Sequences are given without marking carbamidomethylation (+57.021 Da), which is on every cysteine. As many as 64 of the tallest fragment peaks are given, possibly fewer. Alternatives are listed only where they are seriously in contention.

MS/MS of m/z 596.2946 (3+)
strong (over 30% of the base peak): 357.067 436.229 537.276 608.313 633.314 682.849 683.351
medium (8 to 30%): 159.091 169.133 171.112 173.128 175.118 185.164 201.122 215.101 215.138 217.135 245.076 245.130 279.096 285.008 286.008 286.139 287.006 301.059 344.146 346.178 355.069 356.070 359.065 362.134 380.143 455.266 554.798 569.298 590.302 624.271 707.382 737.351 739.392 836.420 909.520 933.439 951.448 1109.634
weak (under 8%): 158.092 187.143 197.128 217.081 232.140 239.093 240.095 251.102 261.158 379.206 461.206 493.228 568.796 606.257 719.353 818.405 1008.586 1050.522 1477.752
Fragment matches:
- 175.118: y1 +R
- 232.140: y2 +G
- 379.206: y3 +F
- 436.229: y4 +G
- 537.276: y5 +T
- 608.313: y6 +A
- 707.382: y7 +V
- 1050.522: y10 +VDE
- 279.096: b2 +YD
- 380.143: b3 +T
- 493.228: b4 +L
- 624.271: b5 +M
- 737.351: b6 +I
- 836.420: b7 +V
- 951.448: b8 +D
- 158.092: y1-NH3
- 362.134: b3-H2O
- 606.257: b5-H2O
- 818.405: b7-H2O
- 933.439: b8-H2O
- 251.102: a2
- 171.112: VA internal
- 187.143: TL-CO internal
- 197.128: TL-H2O internal
- 215.101: VD internal
- 215.138: TL internal
- 217.081: DT internal
- 217.135: LM-CO internal
- 245.076: DE internal
- 245.130: LM internal
- 344.146: VDE internal
- 346.178: TLM internal
- 461.206: DTLM internal
Sequence: YDTLMIVDEVATGFGR
Probability: 99%
Modifications: none
Explained intensity: 52%
Bond coverage: 14 of 15
Source protein: Adenosylmethionine-8-amino-7-oxononanoate aminotransferase (bioA, O66557)
Protein positions: 250-265
Organism: Aquifex aeolicus
Residues whose order the peaks leave open: Y1-D2

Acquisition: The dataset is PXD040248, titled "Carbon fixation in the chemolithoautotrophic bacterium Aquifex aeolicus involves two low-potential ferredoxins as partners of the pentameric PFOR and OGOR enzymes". Material from Aquifex aeolicus was analysed. Recorded for this sample: strain: VF5; material: cells; medium: SME mineral medium with H2/CO2 and thiosulfate; time: late exponential phase; extract: soluble fraction. Protease used: trypsin. MS instrument: Q Exactive | fragmentation: HCD.